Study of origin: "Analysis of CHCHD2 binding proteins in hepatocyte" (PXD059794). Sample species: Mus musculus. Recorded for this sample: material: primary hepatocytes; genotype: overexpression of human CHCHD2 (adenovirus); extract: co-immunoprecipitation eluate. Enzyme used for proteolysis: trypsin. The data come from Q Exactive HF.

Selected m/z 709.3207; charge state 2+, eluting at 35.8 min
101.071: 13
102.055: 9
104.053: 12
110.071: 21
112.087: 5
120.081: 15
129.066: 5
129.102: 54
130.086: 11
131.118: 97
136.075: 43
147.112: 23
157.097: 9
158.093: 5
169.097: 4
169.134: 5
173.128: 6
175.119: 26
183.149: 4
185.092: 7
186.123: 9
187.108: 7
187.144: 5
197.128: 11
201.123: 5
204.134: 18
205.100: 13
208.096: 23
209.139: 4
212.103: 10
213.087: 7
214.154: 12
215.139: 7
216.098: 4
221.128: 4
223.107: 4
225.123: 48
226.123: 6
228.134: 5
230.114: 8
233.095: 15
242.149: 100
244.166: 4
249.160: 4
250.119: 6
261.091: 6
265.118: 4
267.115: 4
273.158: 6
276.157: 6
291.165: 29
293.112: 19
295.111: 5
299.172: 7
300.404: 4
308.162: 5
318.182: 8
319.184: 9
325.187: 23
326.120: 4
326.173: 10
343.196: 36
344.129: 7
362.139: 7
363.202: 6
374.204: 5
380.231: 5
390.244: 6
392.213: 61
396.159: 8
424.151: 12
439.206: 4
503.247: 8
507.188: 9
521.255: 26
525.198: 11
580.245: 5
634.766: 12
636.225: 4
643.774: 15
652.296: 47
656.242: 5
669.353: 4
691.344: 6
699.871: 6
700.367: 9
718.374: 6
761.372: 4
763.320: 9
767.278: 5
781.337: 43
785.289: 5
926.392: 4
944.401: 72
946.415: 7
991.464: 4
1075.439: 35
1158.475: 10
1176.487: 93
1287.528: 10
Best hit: LQTMYEMETSGK
Confidence: very strong
Other candidates: none close
Chemical formula: C59H96N14O22S2 | Matched intensity: 69% | Backbone bonds with an ion: 10 of 11 | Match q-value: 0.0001 | Organism: Mus musculus | Neutral mass: 1416.627 Da
Fragment ions:
| m/z | ion |
|---|---|
| 147.112 | y1 |
| 204.134 | y2 |
| 291.165 | y3 |
| 392.213 | y4 |
| 521.255 | y5 |
| 652.296 | y6 |
| 781.337 | y7 |
| 944.401 | y8 |
| 1075.439 | y9 |
| 1176.487 | y10 |
| 242.149 | b2 |
| 343.196 | b3 |
| 129.102 | y1-H2O |
| 130.086 | y1-NH3 |
| 186.123 | y2-H2O |
| 187.108 | y2-NH3 |
| 273.158 | y3-H2O |
| 374.204 | y4-H2O |
| 503.247 | y5-H2O |
| 763.320 | y7-H2O |
| 926.392 | y8-H2O |
| 1158.475 | y10-H2O |
| 1287.528 | y11-NH3 |
| 643.774 | y11-H2O++ |
| 225.123 | b2-NH3 |
| 325.187 | b3-H2O |
| 326.173 | b3-NH3 |
| 214.154 | a2 |
| 205.100 | int(TM-CO) |
| 212.103 | int(QT-H2O) |
| 230.114 | int(QT) |
| 233.095 | int(TM) |
| 261.091 | int(EM) |
| 265.118 | int(YE-CO) |
| 267.115 | int(MY-CO) |
| 293.112 | int(YE) |
| 295.111 | int(MY) |
| 344.129 | int(MET-H2O) |
| 362.139 | int(MET) |
| 396.159 | int(TMY) |
| 424.151 | int(MYE) |
| 525.198 | int(TMYE) |
| 101.071 | imm Q |
| 102.055 | imm E |
| 104.053 | imm M |
| 136.075 | imm Y |